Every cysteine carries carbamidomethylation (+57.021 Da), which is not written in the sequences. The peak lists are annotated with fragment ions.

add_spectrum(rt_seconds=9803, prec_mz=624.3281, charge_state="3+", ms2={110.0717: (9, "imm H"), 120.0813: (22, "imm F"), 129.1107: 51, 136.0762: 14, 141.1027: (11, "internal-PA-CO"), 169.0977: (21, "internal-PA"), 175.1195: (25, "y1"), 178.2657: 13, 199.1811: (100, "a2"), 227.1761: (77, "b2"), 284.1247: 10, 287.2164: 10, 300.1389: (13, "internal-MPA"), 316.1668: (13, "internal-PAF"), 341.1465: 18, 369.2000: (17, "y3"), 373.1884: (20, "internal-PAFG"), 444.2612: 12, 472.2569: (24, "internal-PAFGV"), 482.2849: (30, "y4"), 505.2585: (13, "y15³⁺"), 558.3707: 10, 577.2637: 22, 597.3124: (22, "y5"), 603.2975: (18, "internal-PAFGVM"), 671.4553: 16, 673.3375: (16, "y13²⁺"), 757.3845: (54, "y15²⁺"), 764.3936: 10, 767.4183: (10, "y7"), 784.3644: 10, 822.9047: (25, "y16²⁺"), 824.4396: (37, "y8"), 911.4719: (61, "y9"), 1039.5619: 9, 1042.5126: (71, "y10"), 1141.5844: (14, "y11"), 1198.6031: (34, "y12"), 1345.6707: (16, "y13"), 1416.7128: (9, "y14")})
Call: LIMPAFGVMSGGLDLGHR
Assignment confidence: 0.99
PTMs: none; Molecular formula: C83H135N23O22S2; Calculated mass: 1869.9593 Da; Residues the ladder does not order: G12-L13, G16-H17

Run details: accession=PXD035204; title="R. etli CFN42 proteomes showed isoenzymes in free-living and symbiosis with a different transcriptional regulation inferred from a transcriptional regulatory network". The material is from Rhizobium etli CFN 42. Experimental condition: strain: CFN42; material: free-living cells; setting: free-living culture; time: 6 h growth; medium: minimal medium with ammonium chloride and succinate. Proteins were digested with trypsin. Peptides were fragmented with HCD and the spectra were recorded on LTQ.